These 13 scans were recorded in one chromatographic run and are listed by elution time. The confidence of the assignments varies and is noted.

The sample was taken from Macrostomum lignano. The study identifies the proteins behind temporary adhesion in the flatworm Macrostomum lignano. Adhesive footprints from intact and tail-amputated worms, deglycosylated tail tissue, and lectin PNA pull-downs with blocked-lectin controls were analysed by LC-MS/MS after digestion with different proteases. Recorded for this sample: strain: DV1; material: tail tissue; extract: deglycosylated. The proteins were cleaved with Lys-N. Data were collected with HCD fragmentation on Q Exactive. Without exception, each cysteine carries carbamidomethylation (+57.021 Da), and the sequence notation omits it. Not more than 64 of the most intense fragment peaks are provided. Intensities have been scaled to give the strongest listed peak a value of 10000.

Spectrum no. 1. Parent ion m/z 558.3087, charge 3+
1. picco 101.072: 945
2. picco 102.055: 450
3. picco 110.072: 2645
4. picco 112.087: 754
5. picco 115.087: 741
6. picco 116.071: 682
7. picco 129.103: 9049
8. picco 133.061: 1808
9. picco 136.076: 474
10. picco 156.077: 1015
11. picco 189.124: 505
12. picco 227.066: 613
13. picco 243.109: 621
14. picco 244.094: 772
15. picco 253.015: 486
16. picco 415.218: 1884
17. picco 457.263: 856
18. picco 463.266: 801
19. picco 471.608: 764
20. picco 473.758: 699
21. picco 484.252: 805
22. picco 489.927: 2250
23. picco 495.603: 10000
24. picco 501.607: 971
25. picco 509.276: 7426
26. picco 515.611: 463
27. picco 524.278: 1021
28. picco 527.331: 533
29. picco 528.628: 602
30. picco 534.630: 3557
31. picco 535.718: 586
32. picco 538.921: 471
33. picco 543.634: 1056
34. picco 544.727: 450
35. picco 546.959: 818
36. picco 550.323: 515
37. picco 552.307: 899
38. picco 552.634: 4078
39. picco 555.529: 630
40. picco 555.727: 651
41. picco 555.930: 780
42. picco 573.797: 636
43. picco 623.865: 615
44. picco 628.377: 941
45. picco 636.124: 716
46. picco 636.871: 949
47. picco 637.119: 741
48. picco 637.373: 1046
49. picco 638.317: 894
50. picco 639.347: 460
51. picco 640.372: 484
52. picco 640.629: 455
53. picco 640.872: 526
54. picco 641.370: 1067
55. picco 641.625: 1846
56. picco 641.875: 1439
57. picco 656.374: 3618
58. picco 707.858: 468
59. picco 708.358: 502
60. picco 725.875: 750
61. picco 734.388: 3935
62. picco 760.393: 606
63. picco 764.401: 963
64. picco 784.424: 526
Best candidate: KIREETRQTRADVA
Confidence in the match: probable
Alternative assignments: nothing close
What each peak is: y2 at 189.12, y7 at 760.39, y9++ at 509.28, y10++ at 573.80, y11++ at 638.32, y13+++ at 515.61, b4 at 527.33, b5 at 656.37, b7++ at 457.26, y12-NH3++ at 707.86, y13-NH3++ at 764.40, b5-NH3 at 639.35, b12-NH3++ at 734.39, a5 at 628.38, parent-H2O+++ at 552.31, parent-NH3+++ at 552.63, immonium Q at 101.07, immonium E at 102.06, immonium R-NH3 at 112.09, y12-NH3++ isotope at 708.36

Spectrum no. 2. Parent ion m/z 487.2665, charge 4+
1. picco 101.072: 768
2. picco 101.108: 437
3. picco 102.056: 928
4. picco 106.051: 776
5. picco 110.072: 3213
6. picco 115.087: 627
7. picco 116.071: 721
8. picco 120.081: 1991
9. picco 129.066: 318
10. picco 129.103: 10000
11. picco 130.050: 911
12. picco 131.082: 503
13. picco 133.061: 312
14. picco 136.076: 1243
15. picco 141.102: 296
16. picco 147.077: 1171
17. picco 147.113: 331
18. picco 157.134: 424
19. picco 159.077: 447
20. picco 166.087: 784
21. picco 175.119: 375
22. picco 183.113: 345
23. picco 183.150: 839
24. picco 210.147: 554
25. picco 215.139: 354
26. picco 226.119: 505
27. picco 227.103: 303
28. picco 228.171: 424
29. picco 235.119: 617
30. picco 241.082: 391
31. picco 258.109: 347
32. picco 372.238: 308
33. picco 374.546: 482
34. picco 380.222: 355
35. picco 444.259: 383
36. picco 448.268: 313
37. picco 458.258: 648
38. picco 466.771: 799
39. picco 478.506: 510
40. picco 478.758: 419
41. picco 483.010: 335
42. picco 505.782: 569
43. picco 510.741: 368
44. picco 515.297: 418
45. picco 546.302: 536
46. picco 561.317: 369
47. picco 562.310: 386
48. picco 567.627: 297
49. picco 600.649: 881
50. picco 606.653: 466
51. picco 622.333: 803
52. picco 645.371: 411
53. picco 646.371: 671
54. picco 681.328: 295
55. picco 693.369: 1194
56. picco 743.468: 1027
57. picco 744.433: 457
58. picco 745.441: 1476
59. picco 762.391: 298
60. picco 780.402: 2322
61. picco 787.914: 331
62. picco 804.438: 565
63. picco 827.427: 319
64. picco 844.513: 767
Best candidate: KDKAARYVPHSAGRYQV
Confidence in the match: secure
Alternative assignments: nothing close
What each peak is: y5 at 622.33, y6 at 693.37, y7 at 780.40, y14++ at 787.91, y16+++ at 606.65, b8++ at 466.77, b9++ at 515.30, y7-H2O at 762.39, b2-H2O at 226.12, b2-NH3 at 227.10, b8-NH3++ at 458.26, a1 at 101.11, parent-NH3++++ at 483.01, immonium Q at 101.07, immonium H at 110.07, immonium Y at 136.08

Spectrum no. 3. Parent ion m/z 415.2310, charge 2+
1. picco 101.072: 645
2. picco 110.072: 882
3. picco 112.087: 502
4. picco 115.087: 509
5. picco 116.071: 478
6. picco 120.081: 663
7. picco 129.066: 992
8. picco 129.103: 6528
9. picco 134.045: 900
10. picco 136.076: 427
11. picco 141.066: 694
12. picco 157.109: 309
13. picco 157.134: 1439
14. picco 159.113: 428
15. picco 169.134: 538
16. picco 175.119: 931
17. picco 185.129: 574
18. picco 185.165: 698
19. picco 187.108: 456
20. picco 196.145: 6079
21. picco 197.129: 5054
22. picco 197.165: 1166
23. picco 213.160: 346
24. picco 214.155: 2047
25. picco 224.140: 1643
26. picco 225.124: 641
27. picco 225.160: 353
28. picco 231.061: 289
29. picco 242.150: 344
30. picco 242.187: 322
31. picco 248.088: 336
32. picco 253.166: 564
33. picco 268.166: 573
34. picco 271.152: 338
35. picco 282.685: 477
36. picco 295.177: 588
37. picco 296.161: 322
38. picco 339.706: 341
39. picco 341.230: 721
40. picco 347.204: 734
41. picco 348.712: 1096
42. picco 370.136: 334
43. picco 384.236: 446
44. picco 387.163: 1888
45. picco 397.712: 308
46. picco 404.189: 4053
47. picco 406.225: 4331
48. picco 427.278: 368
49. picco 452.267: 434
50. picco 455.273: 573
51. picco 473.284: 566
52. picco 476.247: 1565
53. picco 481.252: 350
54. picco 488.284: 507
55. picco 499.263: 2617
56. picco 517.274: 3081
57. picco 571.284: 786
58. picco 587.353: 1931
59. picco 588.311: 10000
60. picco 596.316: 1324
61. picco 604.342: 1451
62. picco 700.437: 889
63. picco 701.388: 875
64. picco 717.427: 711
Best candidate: QLAEAAAR
Confidence in the match: uncertain
Alternative assignments: nothing close
What each peak is: y1 at 175.12, y5 at 517.27, y6 at 588.31, y7 at 701.39, b2 at 242.15, y1-H2O at 157.11, y5-H2O at 499.26, y6-NH3 at 571.28, b2-H2O at 224.14, b2-NH3 at 225.12, b3-H2O at 295.18, b3-NH3 at 296.16, a1 at 101.07, a2 at 214.16, parent-H2O++ at 406.23, immonium R-NH3 at 112.09

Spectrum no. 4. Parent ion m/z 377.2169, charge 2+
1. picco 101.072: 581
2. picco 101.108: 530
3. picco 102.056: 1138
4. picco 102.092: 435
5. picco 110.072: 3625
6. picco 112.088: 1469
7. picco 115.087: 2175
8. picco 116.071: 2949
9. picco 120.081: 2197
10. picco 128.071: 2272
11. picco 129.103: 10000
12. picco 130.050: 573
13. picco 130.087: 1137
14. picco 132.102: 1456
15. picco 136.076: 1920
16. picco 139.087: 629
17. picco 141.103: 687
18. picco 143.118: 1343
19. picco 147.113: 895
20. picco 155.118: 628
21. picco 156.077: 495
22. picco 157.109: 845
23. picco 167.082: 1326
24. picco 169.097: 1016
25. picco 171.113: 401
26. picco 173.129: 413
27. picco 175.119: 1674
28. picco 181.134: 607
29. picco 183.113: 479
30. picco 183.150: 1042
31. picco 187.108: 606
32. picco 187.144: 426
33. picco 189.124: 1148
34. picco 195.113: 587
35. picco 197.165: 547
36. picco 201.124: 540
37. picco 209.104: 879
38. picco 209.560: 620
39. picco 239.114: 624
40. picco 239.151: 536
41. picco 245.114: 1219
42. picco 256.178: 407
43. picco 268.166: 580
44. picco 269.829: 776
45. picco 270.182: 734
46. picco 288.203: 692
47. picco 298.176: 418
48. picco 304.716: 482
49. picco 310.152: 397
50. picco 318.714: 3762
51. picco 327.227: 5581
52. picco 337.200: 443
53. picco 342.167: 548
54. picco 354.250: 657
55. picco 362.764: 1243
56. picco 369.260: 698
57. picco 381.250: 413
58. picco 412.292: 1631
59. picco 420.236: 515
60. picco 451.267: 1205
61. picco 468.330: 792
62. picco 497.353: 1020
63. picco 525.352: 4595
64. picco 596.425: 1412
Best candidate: no peptide assigned

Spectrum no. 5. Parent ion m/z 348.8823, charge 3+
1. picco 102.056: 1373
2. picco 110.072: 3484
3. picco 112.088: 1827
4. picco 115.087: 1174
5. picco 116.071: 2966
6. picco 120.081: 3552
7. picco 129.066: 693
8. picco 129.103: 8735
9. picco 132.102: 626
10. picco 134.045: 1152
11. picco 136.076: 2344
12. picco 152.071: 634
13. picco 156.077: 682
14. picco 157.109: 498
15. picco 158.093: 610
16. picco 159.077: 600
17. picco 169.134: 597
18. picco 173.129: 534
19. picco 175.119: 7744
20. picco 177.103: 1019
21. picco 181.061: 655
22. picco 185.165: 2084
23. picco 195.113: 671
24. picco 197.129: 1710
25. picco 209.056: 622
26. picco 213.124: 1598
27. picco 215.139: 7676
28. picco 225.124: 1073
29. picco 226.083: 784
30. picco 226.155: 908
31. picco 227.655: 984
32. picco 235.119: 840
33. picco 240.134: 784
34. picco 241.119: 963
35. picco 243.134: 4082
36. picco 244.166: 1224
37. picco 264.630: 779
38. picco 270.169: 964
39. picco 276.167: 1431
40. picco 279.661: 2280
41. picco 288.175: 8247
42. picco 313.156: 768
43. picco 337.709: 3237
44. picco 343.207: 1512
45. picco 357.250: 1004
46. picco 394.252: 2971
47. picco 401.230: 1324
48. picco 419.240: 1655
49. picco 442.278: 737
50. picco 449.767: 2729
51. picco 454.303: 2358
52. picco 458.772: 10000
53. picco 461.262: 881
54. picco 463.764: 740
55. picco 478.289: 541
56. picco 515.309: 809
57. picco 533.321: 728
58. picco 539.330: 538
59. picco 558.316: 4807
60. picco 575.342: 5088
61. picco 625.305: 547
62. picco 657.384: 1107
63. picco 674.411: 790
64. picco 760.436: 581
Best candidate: KELRSQRK
Confidence in the match: probable
Alternative assignments: nothing close
What each peak is: y5 at 674.41, y5++ at 337.71, y6++ at 394.25, y7++ at 458.77, b7++ at 449.77, y1-H2O at 129.10, y5-NH3 at 657.38, b2-H2O at 240.13, b2-NH3 at 241.12, parent-NH3+++ at 343.21, immonium E at 102.06, immonium R-NH3 at 112.09

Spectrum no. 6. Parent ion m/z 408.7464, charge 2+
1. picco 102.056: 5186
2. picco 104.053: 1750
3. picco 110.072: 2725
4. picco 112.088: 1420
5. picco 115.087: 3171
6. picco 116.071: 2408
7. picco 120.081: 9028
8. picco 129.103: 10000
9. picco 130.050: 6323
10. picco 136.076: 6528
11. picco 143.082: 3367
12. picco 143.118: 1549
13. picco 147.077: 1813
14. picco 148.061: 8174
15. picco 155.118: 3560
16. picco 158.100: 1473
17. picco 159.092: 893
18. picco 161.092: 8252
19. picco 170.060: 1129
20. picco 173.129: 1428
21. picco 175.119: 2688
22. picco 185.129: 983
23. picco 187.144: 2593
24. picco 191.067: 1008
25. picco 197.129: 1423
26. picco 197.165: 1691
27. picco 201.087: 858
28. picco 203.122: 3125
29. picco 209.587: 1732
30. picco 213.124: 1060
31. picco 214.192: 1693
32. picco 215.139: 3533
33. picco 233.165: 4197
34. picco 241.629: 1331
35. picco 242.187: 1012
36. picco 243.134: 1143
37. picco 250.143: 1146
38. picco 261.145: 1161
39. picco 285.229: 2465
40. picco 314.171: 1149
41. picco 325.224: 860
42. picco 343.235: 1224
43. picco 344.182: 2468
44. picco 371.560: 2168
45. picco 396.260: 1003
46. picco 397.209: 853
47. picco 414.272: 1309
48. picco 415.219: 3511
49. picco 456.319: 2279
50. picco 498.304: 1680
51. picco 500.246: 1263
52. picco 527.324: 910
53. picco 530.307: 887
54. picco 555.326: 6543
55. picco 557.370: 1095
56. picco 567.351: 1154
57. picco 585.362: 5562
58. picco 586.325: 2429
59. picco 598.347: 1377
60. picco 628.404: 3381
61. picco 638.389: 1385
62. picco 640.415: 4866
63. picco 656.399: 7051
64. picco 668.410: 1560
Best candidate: KLLTEAAA
Confidence in the match: probable
Alternative assignments: nothing close
What each peak is: y2 at 161.09, b2 at 242.19, b4 at 456.32, b5 at 585.36, b6 at 656.40, y2-H2O at 143.08, b5-H2O at 567.35, b6-H2O at 638.39, a2 at 214.19, a5 at 557.37, a6 at 628.40, immonium E at 102.06

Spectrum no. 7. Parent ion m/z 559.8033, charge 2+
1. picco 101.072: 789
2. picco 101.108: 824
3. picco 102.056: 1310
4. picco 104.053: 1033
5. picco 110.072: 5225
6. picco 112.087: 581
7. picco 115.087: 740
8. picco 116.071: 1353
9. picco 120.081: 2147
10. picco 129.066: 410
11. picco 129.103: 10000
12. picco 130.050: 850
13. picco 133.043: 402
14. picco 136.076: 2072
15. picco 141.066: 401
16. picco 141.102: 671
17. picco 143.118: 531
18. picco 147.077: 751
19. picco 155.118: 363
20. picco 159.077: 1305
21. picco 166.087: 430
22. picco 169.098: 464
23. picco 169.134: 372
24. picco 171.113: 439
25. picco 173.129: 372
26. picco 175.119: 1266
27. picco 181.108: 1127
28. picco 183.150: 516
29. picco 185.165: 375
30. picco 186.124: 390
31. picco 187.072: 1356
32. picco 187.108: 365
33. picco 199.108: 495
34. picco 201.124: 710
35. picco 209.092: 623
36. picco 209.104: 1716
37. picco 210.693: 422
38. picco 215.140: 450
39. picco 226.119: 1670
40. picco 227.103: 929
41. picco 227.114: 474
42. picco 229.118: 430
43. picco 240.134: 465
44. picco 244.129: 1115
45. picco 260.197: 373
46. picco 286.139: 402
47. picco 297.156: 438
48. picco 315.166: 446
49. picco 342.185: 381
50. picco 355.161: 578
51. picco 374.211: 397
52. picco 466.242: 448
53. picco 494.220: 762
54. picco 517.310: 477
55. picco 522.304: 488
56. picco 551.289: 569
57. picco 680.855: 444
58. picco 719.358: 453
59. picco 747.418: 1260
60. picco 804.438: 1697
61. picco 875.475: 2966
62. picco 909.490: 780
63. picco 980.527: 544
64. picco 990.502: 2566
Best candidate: KDAGPQSRLF
Confidence in the match: secure
Alternative assignments: nothing close
What each peak is: y1 at 166.09, y4 at 522.30, y6 at 747.42, y6++ at 374.21, y7 at 804.44, y8 at 875.48, y9 at 990.50, b2 at 244.13, b3 at 315.17, b2-H2O at 226.12, b2-NH3 at 227.10, b3-H2O at 297.16, b4-NH3 at 355.16, a1 at 101.11, parent-NH3++ at 551.29, immonium Q at 101.07, immonium R-NH3 at 112.09, immonium F at 120.08

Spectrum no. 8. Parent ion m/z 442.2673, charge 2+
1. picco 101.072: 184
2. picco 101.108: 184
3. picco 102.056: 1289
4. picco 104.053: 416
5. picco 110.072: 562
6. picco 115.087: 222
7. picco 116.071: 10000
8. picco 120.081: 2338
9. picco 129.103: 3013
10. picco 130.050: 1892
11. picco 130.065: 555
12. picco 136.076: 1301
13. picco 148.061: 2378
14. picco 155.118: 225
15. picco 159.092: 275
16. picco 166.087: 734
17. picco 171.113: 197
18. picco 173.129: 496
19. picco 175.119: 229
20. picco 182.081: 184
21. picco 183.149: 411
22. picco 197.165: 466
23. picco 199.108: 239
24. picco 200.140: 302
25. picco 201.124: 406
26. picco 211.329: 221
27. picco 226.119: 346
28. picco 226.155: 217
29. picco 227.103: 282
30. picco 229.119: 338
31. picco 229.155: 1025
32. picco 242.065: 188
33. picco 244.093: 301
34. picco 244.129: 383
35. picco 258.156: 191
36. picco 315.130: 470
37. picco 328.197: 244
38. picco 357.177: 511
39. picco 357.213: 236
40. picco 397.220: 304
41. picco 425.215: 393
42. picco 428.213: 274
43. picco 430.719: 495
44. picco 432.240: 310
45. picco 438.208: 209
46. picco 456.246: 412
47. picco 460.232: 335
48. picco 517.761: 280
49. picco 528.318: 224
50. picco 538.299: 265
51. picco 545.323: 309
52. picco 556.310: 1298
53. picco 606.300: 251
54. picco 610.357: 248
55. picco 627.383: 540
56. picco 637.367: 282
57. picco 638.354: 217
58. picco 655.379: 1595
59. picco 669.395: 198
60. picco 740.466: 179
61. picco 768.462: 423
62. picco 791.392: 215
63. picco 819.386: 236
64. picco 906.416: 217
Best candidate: KAQDLVLP
Confidence in the match: probable
Alternative assignments: nothing close
What each peak is: y1 at 116.07, y2 at 229.16, b2 at 200.14, b3 at 328.20, b5 at 556.31, b6 at 655.38, b7 at 768.46, b4-H2O at 425.22, b5-H2O at 538.30, b6-H2O at 637.37, b6-NH3 at 638.35, a1 at 101.11, a5 at 528.32, a6 at 627.38, a7 at 740.47, int AQD at 315.13, int QDL at 357.18, int AQDL at 428.21, int QDLV at 456.25, immonium Q at 101.07

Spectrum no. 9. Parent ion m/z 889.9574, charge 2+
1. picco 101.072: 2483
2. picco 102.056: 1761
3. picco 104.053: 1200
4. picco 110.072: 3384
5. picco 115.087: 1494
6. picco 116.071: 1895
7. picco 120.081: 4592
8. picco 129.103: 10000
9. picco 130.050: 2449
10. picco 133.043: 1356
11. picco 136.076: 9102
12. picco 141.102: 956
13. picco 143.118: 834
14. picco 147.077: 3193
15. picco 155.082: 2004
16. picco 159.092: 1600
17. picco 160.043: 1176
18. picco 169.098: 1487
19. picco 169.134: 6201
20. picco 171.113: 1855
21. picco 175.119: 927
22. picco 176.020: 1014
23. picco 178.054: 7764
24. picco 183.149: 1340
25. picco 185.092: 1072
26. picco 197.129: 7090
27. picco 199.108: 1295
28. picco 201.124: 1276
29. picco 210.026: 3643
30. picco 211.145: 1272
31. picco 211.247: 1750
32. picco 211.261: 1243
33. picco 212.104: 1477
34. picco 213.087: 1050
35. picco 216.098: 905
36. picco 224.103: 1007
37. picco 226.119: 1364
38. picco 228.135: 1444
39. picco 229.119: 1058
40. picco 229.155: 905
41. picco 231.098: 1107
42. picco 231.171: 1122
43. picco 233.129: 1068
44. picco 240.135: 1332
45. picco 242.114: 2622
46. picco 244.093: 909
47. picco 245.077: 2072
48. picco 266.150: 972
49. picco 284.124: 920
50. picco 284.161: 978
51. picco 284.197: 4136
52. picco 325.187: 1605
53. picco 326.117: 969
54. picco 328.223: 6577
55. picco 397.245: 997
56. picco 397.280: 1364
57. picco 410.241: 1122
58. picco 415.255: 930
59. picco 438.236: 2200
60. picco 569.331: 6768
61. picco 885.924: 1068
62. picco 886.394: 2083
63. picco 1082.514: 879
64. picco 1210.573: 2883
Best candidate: unidentified

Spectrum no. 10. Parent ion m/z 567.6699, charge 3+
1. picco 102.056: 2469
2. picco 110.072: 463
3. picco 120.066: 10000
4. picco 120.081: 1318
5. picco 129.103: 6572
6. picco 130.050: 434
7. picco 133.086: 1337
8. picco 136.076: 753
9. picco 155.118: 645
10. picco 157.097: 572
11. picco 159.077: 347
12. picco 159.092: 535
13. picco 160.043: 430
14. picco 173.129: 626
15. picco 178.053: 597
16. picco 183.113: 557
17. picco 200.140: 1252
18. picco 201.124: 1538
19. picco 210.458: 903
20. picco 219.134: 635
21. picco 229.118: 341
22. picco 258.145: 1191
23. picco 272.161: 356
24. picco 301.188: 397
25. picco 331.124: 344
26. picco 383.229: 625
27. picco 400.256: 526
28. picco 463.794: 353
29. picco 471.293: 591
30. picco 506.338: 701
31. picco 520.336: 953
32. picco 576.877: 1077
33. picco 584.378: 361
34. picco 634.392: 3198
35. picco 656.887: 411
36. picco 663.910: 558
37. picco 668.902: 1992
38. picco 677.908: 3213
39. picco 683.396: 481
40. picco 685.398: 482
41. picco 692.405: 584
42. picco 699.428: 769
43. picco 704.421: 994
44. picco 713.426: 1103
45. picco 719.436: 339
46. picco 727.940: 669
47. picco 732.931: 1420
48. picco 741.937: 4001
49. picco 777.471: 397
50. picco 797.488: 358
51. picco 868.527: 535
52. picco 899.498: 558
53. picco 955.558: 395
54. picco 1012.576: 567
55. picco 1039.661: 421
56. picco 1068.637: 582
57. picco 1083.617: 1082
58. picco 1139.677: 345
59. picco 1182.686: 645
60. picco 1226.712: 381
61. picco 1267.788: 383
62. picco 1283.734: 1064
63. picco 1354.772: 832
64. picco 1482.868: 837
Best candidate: not identified

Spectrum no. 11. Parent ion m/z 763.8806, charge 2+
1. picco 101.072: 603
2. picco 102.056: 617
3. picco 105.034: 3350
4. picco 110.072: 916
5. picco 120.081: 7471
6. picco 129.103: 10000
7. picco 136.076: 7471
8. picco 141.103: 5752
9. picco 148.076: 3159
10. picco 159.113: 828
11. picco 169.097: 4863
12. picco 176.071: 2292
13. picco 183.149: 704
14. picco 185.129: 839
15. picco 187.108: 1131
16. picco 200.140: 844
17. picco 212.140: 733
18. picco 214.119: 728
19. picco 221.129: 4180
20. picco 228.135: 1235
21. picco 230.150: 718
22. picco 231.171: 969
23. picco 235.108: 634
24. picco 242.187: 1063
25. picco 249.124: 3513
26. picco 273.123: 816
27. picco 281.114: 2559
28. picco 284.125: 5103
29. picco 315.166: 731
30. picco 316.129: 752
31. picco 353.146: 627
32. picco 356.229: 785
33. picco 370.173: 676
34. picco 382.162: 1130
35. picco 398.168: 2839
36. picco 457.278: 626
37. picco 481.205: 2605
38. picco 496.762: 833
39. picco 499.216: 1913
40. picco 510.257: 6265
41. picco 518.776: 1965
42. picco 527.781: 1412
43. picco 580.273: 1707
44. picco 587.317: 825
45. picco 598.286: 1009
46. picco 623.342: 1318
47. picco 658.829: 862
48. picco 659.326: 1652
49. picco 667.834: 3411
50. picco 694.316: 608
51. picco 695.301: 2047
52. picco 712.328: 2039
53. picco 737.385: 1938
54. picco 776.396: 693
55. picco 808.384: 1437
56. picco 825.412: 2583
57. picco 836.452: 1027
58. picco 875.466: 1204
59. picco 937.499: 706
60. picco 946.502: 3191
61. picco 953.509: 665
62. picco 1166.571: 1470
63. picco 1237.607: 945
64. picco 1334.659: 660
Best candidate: unidentified

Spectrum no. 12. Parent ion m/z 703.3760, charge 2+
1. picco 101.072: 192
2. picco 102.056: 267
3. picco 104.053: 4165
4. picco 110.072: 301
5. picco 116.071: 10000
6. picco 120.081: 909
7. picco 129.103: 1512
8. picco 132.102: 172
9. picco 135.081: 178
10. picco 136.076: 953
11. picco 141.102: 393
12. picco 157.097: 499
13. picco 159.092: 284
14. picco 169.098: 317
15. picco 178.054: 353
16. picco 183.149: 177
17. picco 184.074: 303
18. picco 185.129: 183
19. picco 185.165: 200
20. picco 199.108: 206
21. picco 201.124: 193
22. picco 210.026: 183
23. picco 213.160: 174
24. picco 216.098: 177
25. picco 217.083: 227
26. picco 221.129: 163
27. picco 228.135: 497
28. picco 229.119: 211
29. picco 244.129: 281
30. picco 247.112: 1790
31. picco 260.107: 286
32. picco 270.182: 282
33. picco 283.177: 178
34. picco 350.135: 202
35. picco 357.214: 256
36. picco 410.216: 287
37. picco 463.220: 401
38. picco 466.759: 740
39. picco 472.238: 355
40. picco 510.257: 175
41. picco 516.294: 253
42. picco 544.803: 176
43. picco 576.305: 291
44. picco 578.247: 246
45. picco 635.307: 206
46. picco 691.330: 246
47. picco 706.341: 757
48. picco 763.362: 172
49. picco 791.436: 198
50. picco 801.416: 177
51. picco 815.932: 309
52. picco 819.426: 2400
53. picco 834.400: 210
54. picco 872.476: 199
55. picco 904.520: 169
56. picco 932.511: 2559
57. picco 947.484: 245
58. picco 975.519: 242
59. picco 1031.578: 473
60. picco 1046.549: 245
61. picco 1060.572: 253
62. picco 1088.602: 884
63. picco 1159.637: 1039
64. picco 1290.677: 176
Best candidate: none found

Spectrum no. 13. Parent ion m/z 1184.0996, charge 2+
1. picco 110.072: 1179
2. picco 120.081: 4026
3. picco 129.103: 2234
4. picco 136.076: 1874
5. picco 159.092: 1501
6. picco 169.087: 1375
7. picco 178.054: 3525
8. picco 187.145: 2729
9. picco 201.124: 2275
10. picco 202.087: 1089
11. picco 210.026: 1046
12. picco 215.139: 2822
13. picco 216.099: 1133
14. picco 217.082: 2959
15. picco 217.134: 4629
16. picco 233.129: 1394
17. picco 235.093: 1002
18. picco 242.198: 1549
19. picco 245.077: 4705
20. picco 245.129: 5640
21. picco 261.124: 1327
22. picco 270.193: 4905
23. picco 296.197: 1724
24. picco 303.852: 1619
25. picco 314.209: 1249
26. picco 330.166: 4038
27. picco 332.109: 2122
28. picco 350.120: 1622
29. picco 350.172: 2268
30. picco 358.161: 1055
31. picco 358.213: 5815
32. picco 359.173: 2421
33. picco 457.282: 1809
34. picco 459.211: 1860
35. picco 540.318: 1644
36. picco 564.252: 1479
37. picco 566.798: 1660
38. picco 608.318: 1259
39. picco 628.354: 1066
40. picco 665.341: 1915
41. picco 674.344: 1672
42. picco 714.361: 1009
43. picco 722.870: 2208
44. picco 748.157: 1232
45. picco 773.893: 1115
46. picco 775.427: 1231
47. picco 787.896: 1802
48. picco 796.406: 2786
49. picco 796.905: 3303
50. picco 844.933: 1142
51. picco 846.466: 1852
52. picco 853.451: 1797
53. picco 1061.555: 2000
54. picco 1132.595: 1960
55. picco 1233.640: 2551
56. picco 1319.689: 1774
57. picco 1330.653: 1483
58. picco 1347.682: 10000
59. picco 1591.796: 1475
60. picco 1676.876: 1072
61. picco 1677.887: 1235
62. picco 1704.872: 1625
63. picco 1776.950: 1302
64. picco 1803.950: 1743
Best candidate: no confident match